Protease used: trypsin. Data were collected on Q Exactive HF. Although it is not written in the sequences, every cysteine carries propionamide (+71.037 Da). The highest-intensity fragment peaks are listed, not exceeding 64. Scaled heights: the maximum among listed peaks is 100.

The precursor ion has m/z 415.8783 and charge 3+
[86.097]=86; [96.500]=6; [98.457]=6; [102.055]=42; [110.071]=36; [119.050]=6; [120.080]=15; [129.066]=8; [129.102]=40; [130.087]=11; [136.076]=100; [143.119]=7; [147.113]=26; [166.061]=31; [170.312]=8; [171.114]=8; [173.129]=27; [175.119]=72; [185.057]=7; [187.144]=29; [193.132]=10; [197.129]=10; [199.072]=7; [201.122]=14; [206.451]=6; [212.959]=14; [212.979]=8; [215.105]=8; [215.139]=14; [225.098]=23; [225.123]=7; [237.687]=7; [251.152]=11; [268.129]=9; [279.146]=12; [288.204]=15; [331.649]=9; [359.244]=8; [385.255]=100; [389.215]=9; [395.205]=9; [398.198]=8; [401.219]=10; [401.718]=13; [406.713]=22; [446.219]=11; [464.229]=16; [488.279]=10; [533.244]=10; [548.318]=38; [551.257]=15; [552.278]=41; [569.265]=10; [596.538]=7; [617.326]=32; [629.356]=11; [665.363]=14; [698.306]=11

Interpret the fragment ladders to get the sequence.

From precursor m/z 415.8783 and charge 3+, the neutral mass comes to 1244.613 Da.

y series (read from the C-terminus; start 19.018, water plus a proton):
y1 175.119: +156.101 = R
y2 288.204: +113.085 = L/I
y3 385.255: +97.051 = P
y4 548.318: +163.063 = Y
The gap from the last y ion to the whole peptide (MH+) is 697.30, which corresponds to a stretch of undetermined residues

We read the b series from the N-terminus, starting from a proton (1.007):
b2 225.098: +224.091 = a gap consistent with H + S
b4 395.205: +170.107 = a gap consistent with A + V, or G + L/I
b 569.265: +174.060 = a gap consistent with C(+71.04), or S + S
b 698.306: +129.041 = E

Combined: <224.091><170.107><174.060>EYPLR. These steps give only the mass of each gap. Any L could be I.

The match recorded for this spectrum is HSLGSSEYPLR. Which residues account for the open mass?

224.091: HS, 224.091 by calculation
170.107: LG, 170.106 by calculation
174.060: SS, 174.064 by calculation
The peptide's calculated mass is 1244.615 Da.

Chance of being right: 99%
Peak labels:
86.097,immonium L/I
102.055,immonium E
110.071,immonium H
136.076,immonium Y
143.119,int(LG-CO)
171.114,int(LG)
173.129,int(SL-CO)
175.119,y1
193.132,y3(2+)
201.122,int(SL)
225.098,b2
288.204,y2
385.255,y3
395.205,b4
446.219,y8-NH3(2+)
464.229,b5-H2O
548.318,y4
551.257,b6-H2O
569.265,b6
698.306,b7